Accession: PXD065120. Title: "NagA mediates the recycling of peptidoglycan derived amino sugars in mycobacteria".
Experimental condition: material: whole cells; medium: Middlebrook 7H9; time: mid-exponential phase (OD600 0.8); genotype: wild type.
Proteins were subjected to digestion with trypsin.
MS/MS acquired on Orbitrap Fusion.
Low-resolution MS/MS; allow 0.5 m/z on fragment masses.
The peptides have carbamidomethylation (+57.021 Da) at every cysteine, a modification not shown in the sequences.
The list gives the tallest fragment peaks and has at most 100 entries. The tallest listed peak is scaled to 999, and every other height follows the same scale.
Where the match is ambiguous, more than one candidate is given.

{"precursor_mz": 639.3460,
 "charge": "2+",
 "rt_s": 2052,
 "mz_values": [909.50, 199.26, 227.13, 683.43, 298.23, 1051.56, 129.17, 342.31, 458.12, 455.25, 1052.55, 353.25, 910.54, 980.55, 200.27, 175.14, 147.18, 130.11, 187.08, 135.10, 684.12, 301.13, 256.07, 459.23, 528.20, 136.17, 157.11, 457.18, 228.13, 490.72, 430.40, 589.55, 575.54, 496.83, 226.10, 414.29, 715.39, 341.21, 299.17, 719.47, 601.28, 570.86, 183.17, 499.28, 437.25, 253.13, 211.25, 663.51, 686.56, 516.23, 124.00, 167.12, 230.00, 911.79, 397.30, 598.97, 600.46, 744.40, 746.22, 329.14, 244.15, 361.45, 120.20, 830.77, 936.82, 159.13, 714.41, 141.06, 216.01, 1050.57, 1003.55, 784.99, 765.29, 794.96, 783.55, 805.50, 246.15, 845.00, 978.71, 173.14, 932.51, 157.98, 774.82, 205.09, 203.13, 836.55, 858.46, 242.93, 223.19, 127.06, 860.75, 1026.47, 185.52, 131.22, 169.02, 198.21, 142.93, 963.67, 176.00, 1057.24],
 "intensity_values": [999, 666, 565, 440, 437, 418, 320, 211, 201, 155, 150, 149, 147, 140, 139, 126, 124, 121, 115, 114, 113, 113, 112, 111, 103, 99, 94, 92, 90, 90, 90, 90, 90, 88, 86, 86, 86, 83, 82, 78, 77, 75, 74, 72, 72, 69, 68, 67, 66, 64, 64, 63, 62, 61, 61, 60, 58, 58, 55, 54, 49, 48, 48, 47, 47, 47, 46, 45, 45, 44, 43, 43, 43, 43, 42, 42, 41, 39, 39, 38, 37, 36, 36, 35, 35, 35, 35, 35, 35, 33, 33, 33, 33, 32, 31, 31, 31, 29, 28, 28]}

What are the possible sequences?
{"LIAAPEPQPGER": "99%"}

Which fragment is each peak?
157.11: y1-H2O, 175.14: y1, 199.26: a2, 227.13: b2, 298.23: b3, 341.21: a4, 342.31: y6++, 455.25: y8++, 490.72: y9++, 683.43: y6, 909.50: y8, 910.54: y8 isotope, 980.55: y9, 1051.56: y10, 1052.55: y10 isotope

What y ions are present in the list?
y1, y6, y8, y9 and y10.